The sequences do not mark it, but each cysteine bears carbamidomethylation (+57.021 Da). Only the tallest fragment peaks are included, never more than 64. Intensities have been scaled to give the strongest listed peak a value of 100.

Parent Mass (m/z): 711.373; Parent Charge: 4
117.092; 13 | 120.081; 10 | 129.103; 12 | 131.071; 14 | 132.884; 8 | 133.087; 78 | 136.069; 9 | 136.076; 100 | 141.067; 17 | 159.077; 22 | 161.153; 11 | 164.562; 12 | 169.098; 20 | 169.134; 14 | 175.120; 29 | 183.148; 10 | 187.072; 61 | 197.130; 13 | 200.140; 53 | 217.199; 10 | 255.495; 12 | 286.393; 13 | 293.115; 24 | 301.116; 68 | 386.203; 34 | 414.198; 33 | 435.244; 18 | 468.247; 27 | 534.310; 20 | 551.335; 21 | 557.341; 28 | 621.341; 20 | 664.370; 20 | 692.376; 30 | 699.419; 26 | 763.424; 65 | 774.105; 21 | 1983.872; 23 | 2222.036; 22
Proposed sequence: GENIPAVEAPVVADGVGLYEVAASVIM[+15.9949]R
ID confidence: fairly high
Matched intensity: 63%
Source protein: Butyrophilin subfamily 3 member A2 (BTN3A2, P78410)
Protein positions: 184-211
Species: Homo sapiens
Peak labels:
117.092; 13 ? | 120.081; 10 ? | 129.103; 12 ? | 131.071; 14 ? | 132.884; 8 ? | 133.087; 78 ? | 136.069; 9 ? | 136.076; 100 Y immonium | 141.067; 17 ? | 159.077; 22 a2 | 161.153; 11 ? | 164.562; 12 ? | 169.098; 20 int PA | 169.134; 14 int PV-28 | 175.120; 29 y1 | 183.148; 10 ? | 187.072; 61 b2 | 197.130; 13 int PV | 200.140; 53 ? | 217.199; 10 ? | 255.495; 12 ? | 286.393; 13 ? | 293.115; 24 int YE | 301.116; 68 b3 | 386.203; 34 a4 | 414.198; 33 b4 | 435.244; 18 y3 | 468.247; 27 int PAVEA | 534.310; 20 y4 | 551.335; 21 ? | 557.341; 28 y5-64 | 621.341; 20 y5 | 664.370; 20 ? | 692.376; 30 y6 | 699.419; 26 y7-64 | 763.424; 65 y7 | 774.105; 21 ? | 1983.872; 23 ? | 2222.036; 22 ?

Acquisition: This sample is of Homo sapiens origin. The proteins underwent trypsin digestion. Fragmentation | HCD.